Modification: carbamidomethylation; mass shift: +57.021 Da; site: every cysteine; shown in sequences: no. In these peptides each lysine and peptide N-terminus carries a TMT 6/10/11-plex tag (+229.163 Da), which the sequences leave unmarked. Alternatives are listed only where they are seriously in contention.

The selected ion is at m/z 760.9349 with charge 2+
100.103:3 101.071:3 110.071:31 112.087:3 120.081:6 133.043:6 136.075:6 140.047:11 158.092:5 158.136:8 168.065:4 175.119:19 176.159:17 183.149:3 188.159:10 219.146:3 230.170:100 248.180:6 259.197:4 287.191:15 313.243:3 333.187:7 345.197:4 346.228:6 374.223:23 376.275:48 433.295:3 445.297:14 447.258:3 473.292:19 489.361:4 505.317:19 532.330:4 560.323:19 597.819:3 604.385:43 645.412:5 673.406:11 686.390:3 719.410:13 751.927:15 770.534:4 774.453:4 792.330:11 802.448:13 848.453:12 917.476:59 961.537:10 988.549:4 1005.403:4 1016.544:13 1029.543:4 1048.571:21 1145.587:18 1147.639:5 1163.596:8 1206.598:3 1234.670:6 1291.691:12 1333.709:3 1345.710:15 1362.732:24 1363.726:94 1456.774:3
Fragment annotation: intact tag = 230.17 | b7 = 917.48 | y1 = 376.28 | y3 = 604.39 | b2 = 374.22 | y7 = 1048.57 | b4 = 560.32 | b3 = 473.29 | y2 = 505.32 | b9 = 1145.59 | b1 = 287.19 | p-18^2 = 751.93 | a3 = 445.30 | b6 = 802.45 | b8 = 1016.54 | y4 = 719.41 | y5 = 848.45 | b5 = 673.41 | y6 = 961.54 | a2 = 346.23 | y9 = 1234.67 | a5 = 645.41 | y8 = 1147.64 | a8 = 988.55 | a4 = 532.33 | a6 = 774.45 | a1 = 259.20
Peptide: GSVSLEDVEK
Assignment confidence: very high, 99%
Share of listed intensity explained: 59%; Bond coverage: 9 of 9; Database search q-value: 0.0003; Observed mass: 1519.855 Da

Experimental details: The sample analysed here came from Nematostella vectensis. Sample conditions: material: decellularized mesoglea (extracellular matrix). The sample was digested using trypsin. Measured on Q Exactive.